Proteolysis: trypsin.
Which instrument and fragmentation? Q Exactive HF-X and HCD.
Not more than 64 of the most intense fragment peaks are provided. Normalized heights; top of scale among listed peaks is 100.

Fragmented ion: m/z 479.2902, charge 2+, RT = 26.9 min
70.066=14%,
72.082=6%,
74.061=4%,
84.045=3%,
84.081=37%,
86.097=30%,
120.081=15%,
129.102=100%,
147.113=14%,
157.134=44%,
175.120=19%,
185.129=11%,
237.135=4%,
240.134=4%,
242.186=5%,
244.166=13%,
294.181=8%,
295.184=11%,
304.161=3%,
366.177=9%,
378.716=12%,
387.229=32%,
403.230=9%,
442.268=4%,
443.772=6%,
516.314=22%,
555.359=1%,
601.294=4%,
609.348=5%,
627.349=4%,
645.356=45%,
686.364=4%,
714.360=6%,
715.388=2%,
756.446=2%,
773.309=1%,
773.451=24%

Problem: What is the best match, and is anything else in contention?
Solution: ALKEIVER
Reliability: high

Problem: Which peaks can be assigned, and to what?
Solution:
imm(V): 72.082
imm(E-H2O): 84.045
imm(K-NH3): 84.081
imm(L/I): 86.097
a2: 157.134
y1: 175.120
b2: 185.129
internal LK: 242.186
y2: 304.161
y6-NH3²⁺: 378.716
y6²⁺: 387.229
y3: 403.230
b4: 442.268
y7²⁺: 443.772
y4: 516.314
y5-H2O: 627.349
y5: 645.356
y6: 773.451

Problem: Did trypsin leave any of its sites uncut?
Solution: It contains 1, located after K3.